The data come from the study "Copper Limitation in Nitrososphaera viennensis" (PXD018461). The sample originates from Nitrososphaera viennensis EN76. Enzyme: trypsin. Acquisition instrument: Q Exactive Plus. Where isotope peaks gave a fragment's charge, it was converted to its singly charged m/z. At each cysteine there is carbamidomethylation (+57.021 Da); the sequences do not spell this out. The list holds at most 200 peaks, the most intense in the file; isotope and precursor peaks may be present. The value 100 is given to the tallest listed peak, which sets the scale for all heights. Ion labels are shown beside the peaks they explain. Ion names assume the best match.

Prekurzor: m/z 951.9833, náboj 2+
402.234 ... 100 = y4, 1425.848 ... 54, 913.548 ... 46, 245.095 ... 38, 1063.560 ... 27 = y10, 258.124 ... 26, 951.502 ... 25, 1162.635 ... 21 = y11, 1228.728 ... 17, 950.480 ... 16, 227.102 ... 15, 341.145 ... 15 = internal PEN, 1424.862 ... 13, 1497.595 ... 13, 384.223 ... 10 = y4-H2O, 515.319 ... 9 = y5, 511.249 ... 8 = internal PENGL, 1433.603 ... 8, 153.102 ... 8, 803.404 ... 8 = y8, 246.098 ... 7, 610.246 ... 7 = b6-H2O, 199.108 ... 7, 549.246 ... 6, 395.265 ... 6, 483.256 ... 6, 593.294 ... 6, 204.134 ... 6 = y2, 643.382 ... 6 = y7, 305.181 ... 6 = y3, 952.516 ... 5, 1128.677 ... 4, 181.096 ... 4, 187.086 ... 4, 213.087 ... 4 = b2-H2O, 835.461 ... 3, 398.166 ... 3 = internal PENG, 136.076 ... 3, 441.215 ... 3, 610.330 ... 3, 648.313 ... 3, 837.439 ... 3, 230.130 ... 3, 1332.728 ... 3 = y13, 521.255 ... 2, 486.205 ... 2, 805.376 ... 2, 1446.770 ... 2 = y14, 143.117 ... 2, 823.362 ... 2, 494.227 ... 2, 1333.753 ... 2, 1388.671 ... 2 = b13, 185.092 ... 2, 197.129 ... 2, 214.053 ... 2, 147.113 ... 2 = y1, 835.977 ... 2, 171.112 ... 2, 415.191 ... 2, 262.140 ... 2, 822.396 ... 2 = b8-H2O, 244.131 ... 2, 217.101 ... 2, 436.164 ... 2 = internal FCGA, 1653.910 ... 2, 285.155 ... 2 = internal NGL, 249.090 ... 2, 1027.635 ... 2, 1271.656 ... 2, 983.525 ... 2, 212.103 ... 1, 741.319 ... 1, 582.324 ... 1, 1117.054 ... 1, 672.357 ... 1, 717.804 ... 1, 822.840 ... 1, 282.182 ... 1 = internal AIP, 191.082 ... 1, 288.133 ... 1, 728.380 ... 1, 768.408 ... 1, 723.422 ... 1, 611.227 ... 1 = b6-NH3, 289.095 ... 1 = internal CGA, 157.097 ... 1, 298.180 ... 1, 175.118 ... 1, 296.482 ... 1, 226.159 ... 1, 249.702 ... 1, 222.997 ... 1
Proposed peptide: ETPENGLVIFCGAIPTGK
Posterior probability: 0.99
Also possible: n/a
Calculated mass: 1901.9557 Da; Error: -1.9 ppm; Share of listed intensity explained: 37%; Backbone bonds with an ion: 11 of 17; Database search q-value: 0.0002; Protein: Peptide chain release factor subunit 1 (prf, A0A060HNE3); Position in protein: 90-107; Order not shown by the fragments: E1-E4, G6-L7, I9-F10, G12-A13